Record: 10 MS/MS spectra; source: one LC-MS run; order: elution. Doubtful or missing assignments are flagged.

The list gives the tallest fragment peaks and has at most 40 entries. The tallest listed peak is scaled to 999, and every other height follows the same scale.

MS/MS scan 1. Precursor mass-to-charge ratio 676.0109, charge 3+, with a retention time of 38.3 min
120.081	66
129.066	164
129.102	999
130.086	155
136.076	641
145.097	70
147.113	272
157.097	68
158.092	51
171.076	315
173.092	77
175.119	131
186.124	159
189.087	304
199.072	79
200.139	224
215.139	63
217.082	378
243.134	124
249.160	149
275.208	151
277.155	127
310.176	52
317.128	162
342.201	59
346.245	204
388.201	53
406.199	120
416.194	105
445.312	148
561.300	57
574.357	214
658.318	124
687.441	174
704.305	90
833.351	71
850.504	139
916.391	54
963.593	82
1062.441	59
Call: TDSEGKNNSELYIEVAKK at M+1 [0.99]
Monoisotopic mass: 2024.0062 Da; Bonds covered: 9 of 17; Protein: Orotidine-5'-phosphate decarboxylase (pyrF, Q73KV7); Taxon: Treponema denticola
Peaks accounted for:
  129.102 y1-H2O+
  130.086 y1-NH3+
  136.076 imm(Y)
  147.113 y1+
  186.124 GK internal
  189.087 a2+
  199.072 b2-H2O+
  200.139 AK internal
  215.139 EL-CO internal
  217.082 b2+
  243.134 EL internal
  249.160 LY-CO internal
  275.208 y2+
  277.155 LY internal
  342.201 IEV internal
  346.245 y3+
  406.199 ELY internal
  445.312 y4+
  574.357 y5+
  687.441 y6+
  850.504 y7+
  963.593 y8+
  1062.441 b10+

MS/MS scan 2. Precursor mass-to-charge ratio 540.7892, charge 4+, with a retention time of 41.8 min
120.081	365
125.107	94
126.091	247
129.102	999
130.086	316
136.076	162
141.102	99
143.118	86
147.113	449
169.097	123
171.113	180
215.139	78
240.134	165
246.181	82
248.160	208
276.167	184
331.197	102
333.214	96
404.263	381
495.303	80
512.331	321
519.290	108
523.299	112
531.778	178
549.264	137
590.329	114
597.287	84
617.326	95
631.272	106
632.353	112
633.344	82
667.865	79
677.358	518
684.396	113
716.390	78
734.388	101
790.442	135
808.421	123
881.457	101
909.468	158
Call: VKEEGGQPAVARPM(ox)FQGITK at M+1 [0.90]
Monoisotopic mass: 2158.1205 Da; Bonds covered: 5 of 19; Protein: DNA-directed RNA polymerase subunit beta' (rpoC, Q73JJ8); Taxon: Treponema denticola
Peaks accounted for:
  120.081 imm(F)
  129.102 y1-H2O+
  130.086 y1-NH3+
  147.113 y1+
  248.160 y2+
  495.303 PAVAR internal
  632.353 y11++
  667.865 y12++
  684.396 y13-CH4SO++
  716.390 y13++

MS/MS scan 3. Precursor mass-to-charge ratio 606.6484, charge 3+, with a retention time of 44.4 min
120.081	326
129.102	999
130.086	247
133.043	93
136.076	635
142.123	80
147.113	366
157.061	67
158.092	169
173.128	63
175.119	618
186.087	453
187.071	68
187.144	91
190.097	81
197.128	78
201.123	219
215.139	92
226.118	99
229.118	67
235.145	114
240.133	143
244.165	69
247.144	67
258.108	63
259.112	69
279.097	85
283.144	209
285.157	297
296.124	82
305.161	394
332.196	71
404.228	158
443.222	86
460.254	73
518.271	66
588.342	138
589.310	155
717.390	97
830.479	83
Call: SDIKDLDAEIEKQNAK at M+1 [0.90]
Monoisotopic mass: 1815.9214 Da; Bonds covered: 6 of 15; Protein: Uncharacterized protein (TDE_1946, Q73LB9); Taxon: Treponema denticola
Peaks accounted for:
  129.102 y1-H2O+
  130.086 y1-NH3+
  147.113 y1+
  201.123 y2-NH3+
  332.196 y3+
  443.222 y4-NH3+
  460.254 y4+
  588.342 y5+
  717.390 y6+
  830.479 y7+

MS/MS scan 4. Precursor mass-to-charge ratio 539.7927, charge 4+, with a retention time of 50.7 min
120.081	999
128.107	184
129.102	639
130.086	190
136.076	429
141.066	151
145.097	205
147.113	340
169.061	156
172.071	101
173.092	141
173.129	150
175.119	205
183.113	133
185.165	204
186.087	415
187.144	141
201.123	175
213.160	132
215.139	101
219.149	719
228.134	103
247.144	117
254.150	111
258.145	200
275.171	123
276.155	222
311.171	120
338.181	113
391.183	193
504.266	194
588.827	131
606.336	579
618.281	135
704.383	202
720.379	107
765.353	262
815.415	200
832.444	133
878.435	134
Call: ANITAAGNLVLVC(cam)HNPPHGAK at M+2 [0.85]
Monoisotopic mass: 2153.1164 Da; Bonds covered: 5 of 20; Protein: Serine/threonine protein phosphatase family protein (TDE_2514, Q73JU7); Taxon: Treponema denticola
Peaks accounted for:
  129.102 y1-H2O+
  130.086 y1-NH3+
  147.113 y1+
  169.061 b2-NH3+
  186.087 b2+
  201.123 y2-NH3+
  258.145 y3-NH3+
  275.171 y3+
  606.336 y6+
  720.379 y7+

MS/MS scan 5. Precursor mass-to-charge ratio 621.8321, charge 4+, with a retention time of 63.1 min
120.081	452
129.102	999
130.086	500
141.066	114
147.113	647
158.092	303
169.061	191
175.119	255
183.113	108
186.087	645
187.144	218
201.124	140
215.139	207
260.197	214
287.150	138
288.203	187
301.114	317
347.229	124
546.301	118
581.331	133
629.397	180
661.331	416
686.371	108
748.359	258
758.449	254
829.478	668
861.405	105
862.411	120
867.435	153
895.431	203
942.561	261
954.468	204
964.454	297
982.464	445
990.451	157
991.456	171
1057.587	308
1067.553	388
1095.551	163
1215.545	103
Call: AKEGKPDAIIALTHIDSFQEDGK at M+1 [0.40] or ADQPRSPPSLRPKDYEVDATLK at M+1 [0.20]
Peaks accounted for under the best match:
  120.081 imm(F)
  129.102 y1-H2O+
  130.086 y1-NH3+
  147.113 y1+
  183.113 b2-NH3+

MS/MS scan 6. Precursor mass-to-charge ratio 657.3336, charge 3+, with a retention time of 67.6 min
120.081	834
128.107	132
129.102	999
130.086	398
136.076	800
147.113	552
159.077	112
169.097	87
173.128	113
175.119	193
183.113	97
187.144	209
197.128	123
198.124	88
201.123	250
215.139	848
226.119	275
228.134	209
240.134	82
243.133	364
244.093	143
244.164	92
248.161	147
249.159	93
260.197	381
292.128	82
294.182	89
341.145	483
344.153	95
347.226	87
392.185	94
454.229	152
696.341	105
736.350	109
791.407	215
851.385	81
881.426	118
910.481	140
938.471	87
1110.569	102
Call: IEPQDLYTKDDLYDLK at M+1 [0.90]
Monoisotopic mass: 1967.9728 Da; Bonds covered: 5 of 15; Protein: Membrane protein, putative (TDE_2706, Q73J70); Taxon: Treponema denticola
Peaks accounted for:
  129.102 y1-H2O+
  130.086 y1-NH3+
  136.076 imm(Y)
  147.113 y1+
  215.139 a2+
  243.133 b2+
  260.197 y2+
  341.145 PQD internal
  454.229 PQDL internal
  881.426 y7+
  1110.569 y9+

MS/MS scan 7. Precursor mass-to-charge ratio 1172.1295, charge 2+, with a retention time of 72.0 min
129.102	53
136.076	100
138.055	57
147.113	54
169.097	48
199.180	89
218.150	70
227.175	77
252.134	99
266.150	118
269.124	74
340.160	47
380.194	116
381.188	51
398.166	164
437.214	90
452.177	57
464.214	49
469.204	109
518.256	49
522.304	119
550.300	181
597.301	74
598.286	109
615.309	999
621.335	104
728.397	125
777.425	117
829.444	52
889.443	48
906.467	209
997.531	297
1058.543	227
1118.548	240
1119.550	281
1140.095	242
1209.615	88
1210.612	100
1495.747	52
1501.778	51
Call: IIPPANGIAGVEPDPATLPGNEAK at M+2 [0.75] or IIPPAN(deam)GIAGVEPDPATLPGNEAK at M+1 [0.10]
Protein: Lipoprotein, putative (TDE_0833, Q73PG6); Taxon: Treponema denticola
Peaks accounted for under the best match:
  129.102 y1-H2O+
  147.113 y1+
  199.180 a2+
  218.150 y2+
  227.175 b2+
  266.150 PPA internal
  269.124 PGN internal
  340.160 PANG internal
  380.194 PPAN internal
  398.166 PGNE internal
  437.214 PPANG internal
  469.204 PGNEA internal
  518.256 y5+
  550.300 PPANGI internal
  597.301 y6-H2O+
  598.286 y6-NH3+
  615.309 y6+
  728.397 y7+
  829.444 y8+
  997.531 y10+
  1209.615 y12+
  1210.612 y12+ M+1

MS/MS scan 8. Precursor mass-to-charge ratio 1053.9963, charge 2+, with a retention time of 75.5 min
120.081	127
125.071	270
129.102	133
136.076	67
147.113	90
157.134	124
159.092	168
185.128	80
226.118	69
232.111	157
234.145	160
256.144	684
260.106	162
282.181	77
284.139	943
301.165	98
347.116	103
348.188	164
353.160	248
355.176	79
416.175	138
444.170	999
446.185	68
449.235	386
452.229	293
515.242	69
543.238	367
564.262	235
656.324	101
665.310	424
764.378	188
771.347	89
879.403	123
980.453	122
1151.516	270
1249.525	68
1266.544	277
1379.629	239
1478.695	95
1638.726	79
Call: ALPWC(cam)VIDGNTDVTDTNSK at M+1 [0.99]
Monoisotopic mass: 2104.9735 Da; Bonds covered: 16 of 18; Protein: Uncharacterized protein (TDE_2708, Q73J68); Taxon: Treponema denticola
Peaks accounted for:
  129.102 y1-H2O+
  147.113 y1+
  157.134 a2+
  159.092 imm(W)
  185.128 b2+
  234.145 y2+
  282.181 b3+
  348.188 y3+
  444.170 PWC(cam) internal
  446.185 WC(cam)V internal
  449.235 y4+
  543.238 PWC(cam)V internal
  564.262 y5+
  656.324 PWC(cam)VI internal
  665.310 y6+
  764.378 y7+
  771.347 PWC(cam)VID internal
  879.403 y8+
  980.453 y9+
  1151.516 y11+
  1249.525 y12-NH3+
  1266.544 y12+
  1379.629 y13+
  1478.695 y14+
  1638.726 y15+

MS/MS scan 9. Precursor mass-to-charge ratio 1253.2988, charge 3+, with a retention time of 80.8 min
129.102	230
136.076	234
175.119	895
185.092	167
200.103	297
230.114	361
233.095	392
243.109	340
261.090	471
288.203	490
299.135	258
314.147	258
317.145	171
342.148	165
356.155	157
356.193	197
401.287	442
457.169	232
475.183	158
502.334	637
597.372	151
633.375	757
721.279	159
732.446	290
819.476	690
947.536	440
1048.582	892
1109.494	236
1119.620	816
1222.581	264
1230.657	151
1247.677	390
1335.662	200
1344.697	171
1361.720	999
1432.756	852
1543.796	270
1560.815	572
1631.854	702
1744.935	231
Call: EMVDYTKNQILTQSGTAMLAQANQATQSVMTLLR at M+2 [0.98]
Monoisotopic mass: 3754.8692 Da; Bonds covered: 21 of 33; Protein: Flagellin (TDE_1004, Q73NZ6); Taxon: Treponema denticola
Peaks accounted for:
  136.076 imm(Y)
  175.119 y1+
  200.103 AQ internal
  230.114 TQ internal
  233.095 a2+
  243.109 NQ internal
  261.090 b2+
  288.203 y2+
  299.135 TQS-H2O internal
  314.147 QAN internal
  317.145 TQS internal
  342.148 b3-H2O+
  356.193 NQI internal
  401.287 y3+
  475.183 b4+
  502.334 y4+
  633.375 y5+
  732.446 y6+
  819.476 y7+
  947.536 y8+
  1048.582 y9+
  1109.494 b9+
  1119.620 y10+
  1222.581 b10+
  1230.657 y11-NH3+
  1247.677 y11+
  1335.662 b11+
  1344.697 y12-NH3+
  1361.720 y12+
  1432.756 y13+
  1543.796 y14-NH3+
  1560.815 y14+
  1631.854 y15+
  1744.935 y16+

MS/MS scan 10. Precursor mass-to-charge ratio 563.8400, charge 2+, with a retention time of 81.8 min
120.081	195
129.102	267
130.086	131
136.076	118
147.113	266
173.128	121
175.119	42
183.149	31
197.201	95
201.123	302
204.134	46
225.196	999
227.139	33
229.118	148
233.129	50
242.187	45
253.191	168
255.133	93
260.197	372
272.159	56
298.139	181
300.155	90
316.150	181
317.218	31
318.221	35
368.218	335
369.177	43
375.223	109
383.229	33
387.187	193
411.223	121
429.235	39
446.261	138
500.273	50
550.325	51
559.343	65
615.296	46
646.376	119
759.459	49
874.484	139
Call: (+26)-IIDISIADLK [0.85]
Monoisotopic mass: 1125.6645 Da; Mass error: +0.8 ppm; Bonds covered: 8 of 9; Protein: Transcription elongation factor GreA (greA, Q73J81); Taxon: Treponema denticola
Peaks accounted for:
  129.102 y1-H2O+
  130.086 y1-NH3+
  147.113 y1+
  173.128 IS-CO internal
  201.123 IS internal
  225.196 a2+
  229.118 ID internal
  242.187 y2-H2O+
  253.191 b2+
  260.197 y2+
  272.159 SIA internal
  298.139 DIS-H2O internal
  300.155 IAD internal
  316.150 DIS internal
  368.218 b3+
  375.223 y3+
  387.187 SIAD internal
  429.235 y4-NH3+
  446.261 y4+
  550.325 b5-H2O+
  559.343 y5+
  646.376 y6+
  759.459 y7+
  874.484 y8+

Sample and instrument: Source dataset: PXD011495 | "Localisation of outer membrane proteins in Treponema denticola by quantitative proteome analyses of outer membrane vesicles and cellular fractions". The sample material stems from Treponema denticola ATCC 35405. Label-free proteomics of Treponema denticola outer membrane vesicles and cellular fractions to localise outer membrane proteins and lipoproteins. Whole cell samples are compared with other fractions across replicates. Experimental condition: strain: ATCC 35405. The digestion used trypsin. The mass spectrometer used for acquisition was Q Exactive.